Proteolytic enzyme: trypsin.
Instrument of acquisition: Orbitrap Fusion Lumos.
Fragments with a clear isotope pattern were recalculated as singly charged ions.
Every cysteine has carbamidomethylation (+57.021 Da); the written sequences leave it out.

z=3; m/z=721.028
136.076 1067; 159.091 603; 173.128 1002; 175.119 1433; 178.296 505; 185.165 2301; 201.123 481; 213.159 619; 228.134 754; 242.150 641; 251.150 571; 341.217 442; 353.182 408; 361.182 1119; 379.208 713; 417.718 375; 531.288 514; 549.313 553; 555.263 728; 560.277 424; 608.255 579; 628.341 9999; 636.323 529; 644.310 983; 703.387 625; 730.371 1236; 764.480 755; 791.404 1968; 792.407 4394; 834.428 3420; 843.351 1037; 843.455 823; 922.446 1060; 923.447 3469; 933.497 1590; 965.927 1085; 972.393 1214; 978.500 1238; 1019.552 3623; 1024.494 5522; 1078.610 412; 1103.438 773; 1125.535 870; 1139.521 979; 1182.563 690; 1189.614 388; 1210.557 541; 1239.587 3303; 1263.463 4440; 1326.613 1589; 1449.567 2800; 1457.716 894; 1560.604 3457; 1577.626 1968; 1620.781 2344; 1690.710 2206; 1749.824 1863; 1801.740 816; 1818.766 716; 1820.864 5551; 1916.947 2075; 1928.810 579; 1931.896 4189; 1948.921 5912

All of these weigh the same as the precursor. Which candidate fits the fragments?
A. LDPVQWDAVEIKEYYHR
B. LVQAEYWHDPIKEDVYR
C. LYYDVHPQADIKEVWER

B fits best. Matched b and y ions per candidate: 2 for A, 12 for B and 2 for C.

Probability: 99%
Fragment ions:
| m/z | ion |
|---|---|
| 136.076 | Imm-Y |
| 159.091 | Imm-W |
| 175.119 | y1 |
| 185.165 | a2 |
| 213.159 | b2 |
| 341.217 | b3 |
| 636.323 | y10 2+ |
| 791.404 | y6-H2O |
| 1019.552 | y8 |
| 1024.494 | y16 2+ |
| 1239.587 | b10 |
| 1457.716 | y11 |
| 1620.781 | y12 |
| 1749.824 | y13 |
| 1820.864 | y14 |
| 1931.896 | y15-NH3 |
| 1948.921 | y15 |